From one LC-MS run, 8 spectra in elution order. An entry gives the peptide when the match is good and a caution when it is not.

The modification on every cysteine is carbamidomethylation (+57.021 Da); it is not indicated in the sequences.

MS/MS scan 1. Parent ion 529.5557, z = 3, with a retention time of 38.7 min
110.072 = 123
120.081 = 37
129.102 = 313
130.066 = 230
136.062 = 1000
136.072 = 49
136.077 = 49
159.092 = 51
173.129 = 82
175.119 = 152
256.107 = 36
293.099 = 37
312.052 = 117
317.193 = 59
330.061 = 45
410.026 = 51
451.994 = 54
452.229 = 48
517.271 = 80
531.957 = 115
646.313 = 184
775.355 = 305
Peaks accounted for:
159.092: Imm-W
175.119: y1
256.107: b2-H3PO4
317.193: y3
452.229: y8++
517.271: y5
646.313: y6
775.355: y7
Putative IDs:
1. S(ph)WGSDAKEEAEAAR 80%
2. SWGS(ph)DAKEEAEAAR 15%
The doubt is over which residue is modified.

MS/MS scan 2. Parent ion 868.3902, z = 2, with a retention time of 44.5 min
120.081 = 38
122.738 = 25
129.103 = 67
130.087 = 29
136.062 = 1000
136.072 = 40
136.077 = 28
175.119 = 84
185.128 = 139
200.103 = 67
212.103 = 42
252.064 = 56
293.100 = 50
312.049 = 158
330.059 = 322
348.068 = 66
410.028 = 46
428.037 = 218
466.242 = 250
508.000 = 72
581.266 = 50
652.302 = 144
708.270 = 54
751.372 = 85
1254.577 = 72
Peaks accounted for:
120.081: Imm-F
136.077: Imm-Y
175.119: y1
185.128: b2
466.242: y4
581.266: y5
652.302: y6
751.372: y7
1254.577: y12-H3PO4
Putative IDs:
1. IAAQSES(ph)AFVADGYAR 60%
2. IAAQS(ph)ESAFVADGYAR 30%
The doubt is over which residue is modified.

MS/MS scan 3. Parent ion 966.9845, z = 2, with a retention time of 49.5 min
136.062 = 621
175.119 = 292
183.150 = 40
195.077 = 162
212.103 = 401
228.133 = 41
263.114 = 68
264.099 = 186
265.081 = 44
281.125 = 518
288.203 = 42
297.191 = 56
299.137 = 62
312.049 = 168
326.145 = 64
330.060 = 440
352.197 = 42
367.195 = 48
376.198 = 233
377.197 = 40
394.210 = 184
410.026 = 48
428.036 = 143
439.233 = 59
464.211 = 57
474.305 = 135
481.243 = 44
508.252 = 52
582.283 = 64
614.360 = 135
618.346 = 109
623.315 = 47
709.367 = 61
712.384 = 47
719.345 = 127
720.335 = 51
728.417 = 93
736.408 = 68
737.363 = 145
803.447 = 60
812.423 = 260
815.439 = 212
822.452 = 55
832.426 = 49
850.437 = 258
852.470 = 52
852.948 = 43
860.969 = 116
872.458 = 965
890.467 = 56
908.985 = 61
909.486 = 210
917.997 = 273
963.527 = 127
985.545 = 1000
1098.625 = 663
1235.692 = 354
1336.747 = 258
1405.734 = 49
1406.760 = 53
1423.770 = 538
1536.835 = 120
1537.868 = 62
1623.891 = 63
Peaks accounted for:
175.119: y1
195.077: b2-NH3
212.103: b2
281.125: b3-H2O
288.203: y2
299.137: b3
326.145: int. STH
352.197: int. THL
394.210: b4-H2O
439.233: int. ISTH
474.305: y4
481.243: b5-H2O
582.283: b6-H2O
614.360: y6-H3PO4
618.346: y12-H3PO4++
623.315: int. PSISTH
709.367: a7
712.384: y14-H3PO4++
719.345: b7-H2O
720.335: b7-NH3
737.363: b7
815.439: y8-H3PO4
822.452: a8
832.426: b8-H2O
850.437: b8
860.969: y17-H3PO4++
872.458: y9-H3PO4
917.997: parent-H3PO4++
963.527: b9
985.545: y10-H3PO4
1098.625: y11-H3PO4
1235.692: y12-H3PO4
1336.747: y13-H3PO4
1423.770: y14-H3PO4
1536.835: y15-H3PO4
1623.891: y16-H3PO4
Putative IDs:
1. NPSISTHLLGSNAS(ph)SVIR 90%
Calculated mass: 1931.9466 Da

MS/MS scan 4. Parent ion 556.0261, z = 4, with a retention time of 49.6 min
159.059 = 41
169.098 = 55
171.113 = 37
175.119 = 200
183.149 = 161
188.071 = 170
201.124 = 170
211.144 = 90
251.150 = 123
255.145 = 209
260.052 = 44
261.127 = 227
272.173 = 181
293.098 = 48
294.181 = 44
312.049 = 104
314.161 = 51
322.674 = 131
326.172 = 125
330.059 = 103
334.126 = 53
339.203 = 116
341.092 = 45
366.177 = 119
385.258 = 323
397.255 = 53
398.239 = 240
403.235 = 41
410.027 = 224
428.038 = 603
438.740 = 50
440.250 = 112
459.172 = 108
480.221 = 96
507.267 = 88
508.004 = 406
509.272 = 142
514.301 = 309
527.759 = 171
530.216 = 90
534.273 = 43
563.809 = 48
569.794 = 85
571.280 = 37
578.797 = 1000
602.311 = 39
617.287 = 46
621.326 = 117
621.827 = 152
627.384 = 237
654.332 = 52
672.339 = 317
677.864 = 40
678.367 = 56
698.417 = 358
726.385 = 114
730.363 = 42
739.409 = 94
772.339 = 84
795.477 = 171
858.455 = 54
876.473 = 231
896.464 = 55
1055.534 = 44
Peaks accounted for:
294.181: b3-H3PO4
397.255: y3
438.740: y7++
507.267: y8++
509.272: b5-H3PO4
563.809: y9++
621.326: y10++
621.827: y10++ isotope
672.339: b6-H3PO4
677.864: y11++
678.367: y11++ isotope
726.385: y12++
739.409: y6
858.455: y7-H2O
876.473: y7
Putative IDs:
1. T(ph)PLQSYPLDIHHVQDHLK 60%
2. TPLQS(ph)YPLDIHHVQDHLK 30%
3. TPLQSY(ph)PLDIHHVQDHLK 5%
The doubt is over which residue is modified.

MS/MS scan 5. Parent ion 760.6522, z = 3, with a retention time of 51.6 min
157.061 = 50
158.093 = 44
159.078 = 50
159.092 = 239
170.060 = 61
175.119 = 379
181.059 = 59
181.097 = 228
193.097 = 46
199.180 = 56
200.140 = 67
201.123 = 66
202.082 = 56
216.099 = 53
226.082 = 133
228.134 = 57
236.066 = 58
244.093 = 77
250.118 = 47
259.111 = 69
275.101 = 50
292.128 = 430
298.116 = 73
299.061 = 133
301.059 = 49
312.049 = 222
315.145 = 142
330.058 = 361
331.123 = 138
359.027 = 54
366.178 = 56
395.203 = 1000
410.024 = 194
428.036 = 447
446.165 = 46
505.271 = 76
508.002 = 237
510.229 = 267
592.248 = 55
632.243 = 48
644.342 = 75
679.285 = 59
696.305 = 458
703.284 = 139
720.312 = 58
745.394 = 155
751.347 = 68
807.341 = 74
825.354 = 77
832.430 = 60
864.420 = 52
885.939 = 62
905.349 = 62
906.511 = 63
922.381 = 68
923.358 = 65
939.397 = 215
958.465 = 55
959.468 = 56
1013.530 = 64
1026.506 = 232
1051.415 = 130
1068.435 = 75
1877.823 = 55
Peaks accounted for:
158.093: y1-NH3
159.092: Imm-W
175.119: y1
202.082: int. SN
216.099: int. GAS
226.082: int. NE-H2O
244.093: int. NE
275.101: b2-NH3
292.128: b2
315.145: int. QW
331.123: int. SNE
395.203: y3
510.229: y4
592.248: int. WQNY
679.285: y5-NH3
696.305: y5
703.284: b5-NH3
720.312: b5
807.341: y6-H2O
825.354: y6
922.381: b7-H2O
923.358: b7-NH3
939.397: y7
1051.415: y8-NH3
1068.435: y8
Putative IDs:
1. YQWQNYGASNENEWDGYR 99%
Calculated mass: 2278.9304 Da

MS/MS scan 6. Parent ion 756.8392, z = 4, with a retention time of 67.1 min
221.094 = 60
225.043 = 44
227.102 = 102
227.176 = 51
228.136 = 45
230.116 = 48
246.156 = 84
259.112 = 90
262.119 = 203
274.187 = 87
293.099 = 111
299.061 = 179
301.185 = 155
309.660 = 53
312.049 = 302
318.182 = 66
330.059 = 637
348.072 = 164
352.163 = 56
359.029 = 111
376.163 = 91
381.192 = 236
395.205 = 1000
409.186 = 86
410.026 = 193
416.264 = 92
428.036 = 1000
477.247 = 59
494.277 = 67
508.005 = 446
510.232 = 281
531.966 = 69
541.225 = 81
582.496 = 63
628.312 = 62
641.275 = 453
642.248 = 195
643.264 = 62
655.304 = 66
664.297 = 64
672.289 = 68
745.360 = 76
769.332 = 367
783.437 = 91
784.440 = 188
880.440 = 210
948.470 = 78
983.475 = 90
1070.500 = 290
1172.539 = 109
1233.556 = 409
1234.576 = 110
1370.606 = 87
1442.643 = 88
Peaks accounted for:
262.119: b3
318.182: int. GFI
376.163: y6-H2O++
381.192: a4
395.205: y3
409.186: b4
510.232: y4
641.275: y5
664.297: b6-H2O
769.332: y6
983.475: y8
1070.500: y9
1233.556: y10
1370.606: y11
Putative IDs:
1. GFGFICPEGGGEDIFAHYSTIQMDGYR 90%
Calculated mass: 3023.3218 Da; Protein's organism: Klebsiella pneumoniae

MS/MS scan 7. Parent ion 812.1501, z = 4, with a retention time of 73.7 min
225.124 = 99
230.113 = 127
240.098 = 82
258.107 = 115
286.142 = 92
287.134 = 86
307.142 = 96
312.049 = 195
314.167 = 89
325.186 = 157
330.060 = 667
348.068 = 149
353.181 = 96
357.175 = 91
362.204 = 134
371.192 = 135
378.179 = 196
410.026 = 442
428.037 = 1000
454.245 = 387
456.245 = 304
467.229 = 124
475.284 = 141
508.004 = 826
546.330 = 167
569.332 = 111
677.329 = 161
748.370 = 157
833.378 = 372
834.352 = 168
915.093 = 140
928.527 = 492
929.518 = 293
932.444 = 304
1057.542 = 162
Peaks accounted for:
230.113: a3
240.098: b3-H2O
258.107: b3
307.142: y2
353.181: b4-H2O
371.192: b4
378.179: y3
569.332: b6
677.329: y6
748.370: y7
Putative IDs:
1. EAGIVVVAVDVAAEGADATITSDNTQAGELACK 60%
Another precursor seems to contribute: TQGAAAFEGVVIAYEPVWAIGTGK/3 at m/z 812.43, with b3 287.134, y4 362.204, y5 475.284, b9 833.378, y9 928.527, b10 932.444

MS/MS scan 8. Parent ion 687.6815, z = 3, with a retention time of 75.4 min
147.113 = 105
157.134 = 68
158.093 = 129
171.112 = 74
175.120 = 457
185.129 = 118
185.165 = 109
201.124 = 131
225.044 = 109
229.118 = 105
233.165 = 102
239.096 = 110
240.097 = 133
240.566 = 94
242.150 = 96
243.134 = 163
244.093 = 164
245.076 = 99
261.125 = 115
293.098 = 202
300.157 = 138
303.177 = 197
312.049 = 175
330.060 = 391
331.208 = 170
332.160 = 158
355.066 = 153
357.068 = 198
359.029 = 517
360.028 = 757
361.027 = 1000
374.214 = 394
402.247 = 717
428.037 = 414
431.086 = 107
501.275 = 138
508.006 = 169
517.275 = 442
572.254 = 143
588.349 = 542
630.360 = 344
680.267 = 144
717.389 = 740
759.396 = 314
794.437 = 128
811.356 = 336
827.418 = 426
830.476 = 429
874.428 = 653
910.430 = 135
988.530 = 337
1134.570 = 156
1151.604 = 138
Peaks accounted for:
158.093: y1-NH3
175.120: y1
303.177: y2
374.214: y3
572.254: b10-NH3++
588.349: y5
680.267: b6-H2O
717.389: y6
811.356: b7
830.476: y7
910.430: b8
988.530: y9
1134.570: y10-NH3
1151.604: y10
Putative IDs:
1. KS(ph)TAETIVYSALETLAQR 65%
2. KST(ph)AETIVYSALETLAQR 25%
3. KSTAET(ph)IVYSALETLAQR 10%
The doubt is over which residue is modified.
Protein's organism: Klebsiella pneumoniae

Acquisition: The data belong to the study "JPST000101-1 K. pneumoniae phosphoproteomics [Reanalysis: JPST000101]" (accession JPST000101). Species sampled: Klebsiella pneumoniae. Peptides were generated by digestion with trypsin. What were the spectra measured on? TripleTOF 5600.